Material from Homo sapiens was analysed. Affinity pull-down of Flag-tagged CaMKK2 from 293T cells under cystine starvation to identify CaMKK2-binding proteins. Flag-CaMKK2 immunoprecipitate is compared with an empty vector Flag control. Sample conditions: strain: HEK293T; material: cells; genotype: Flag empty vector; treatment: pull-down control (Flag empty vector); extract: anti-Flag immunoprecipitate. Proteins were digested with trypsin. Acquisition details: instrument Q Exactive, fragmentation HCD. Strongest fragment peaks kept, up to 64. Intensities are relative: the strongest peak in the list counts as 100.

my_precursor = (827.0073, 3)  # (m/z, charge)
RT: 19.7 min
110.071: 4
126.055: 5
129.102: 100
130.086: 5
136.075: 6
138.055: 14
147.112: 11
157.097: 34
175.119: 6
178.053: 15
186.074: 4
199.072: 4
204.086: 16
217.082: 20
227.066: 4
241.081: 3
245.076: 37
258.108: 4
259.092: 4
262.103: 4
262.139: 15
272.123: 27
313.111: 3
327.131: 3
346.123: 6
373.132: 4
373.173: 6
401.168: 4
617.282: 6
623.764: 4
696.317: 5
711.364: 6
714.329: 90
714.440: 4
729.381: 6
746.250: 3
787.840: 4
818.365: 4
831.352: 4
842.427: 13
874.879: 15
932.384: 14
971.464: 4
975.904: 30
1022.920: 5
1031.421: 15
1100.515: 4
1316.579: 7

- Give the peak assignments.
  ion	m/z
y1	147.112
y2	262.139
y5	617.282
y6	714.329
y7	842.427
y8	971.464
y9	1100.515
y11	1316.579
y13(2+)	787.840
y14(2+)	831.352
y15(2+)	874.879
y16(2+)	932.384
y17(2+)	975.904
b2	157.097
b3	272.123
b4	401.168
y1-NH3	130.086
y3-H2O	373.173
y6-H2O	696.317
y18-NH3(2+)	1031.421
a2	129.102
SE-H2O internal	199.072
SE internal	217.082
DE-H2O internal	227.066
EE-H2O internal	241.081
DE internal	245.076
EQ internal	258.108
EE internal	259.092
SEE internal	346.123
DEQ internal	373.132

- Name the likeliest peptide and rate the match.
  {"GVDEQSDSSEESEEEKPPEEDK": 0.99}